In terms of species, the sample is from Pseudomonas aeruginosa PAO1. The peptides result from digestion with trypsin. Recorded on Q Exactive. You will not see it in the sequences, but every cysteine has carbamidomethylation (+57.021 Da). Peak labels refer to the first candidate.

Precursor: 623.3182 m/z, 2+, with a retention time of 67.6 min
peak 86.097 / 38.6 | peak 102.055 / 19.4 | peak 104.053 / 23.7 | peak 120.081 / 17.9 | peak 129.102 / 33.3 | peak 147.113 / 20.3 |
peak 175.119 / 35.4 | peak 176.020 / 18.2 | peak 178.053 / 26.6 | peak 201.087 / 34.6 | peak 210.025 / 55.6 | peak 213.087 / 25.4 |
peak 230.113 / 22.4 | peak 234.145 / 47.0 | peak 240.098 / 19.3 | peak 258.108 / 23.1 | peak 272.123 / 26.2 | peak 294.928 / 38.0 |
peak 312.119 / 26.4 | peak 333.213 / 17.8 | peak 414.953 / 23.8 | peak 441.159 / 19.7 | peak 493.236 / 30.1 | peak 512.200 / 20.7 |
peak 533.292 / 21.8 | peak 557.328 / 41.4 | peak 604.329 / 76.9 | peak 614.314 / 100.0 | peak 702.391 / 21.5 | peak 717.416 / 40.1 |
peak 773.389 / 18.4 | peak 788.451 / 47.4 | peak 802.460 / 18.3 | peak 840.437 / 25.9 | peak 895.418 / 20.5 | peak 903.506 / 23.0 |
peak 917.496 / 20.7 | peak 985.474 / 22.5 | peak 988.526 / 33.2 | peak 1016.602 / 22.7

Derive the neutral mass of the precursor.
1244.622 Da, obtained as 2 × (m/z − 1.00728).

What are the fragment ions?
147.113	y1+ +K
234.145	y2+ +S
333.213	y3+ +V
533.292	y5+ +AE
604.329	y6+ +A
717.416	y7+ +I
788.451	y8+ +A
917.496	y9+ +E
988.526	y10+ +A
258.108	b2+ +QE
129.102	y1-H2O+
240.098	b2-H2O+
312.119	b3-NH3+
441.159	b4-NH3+
512.200	b5-NH3+
895.418	b9-H2O+
230.113	a2+
614.314	p-H2O++
201.087	internal-EA
272.123	internal-AEA
86.097	immonium L/I
102.055	immonium E

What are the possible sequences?
QEAEAIAAEVSK
ID confidence: confident
Other contenders: -

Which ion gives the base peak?
For m/z 614.314, the assignment is p-H2O++: the whole peptide after loss of water.

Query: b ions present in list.
b2.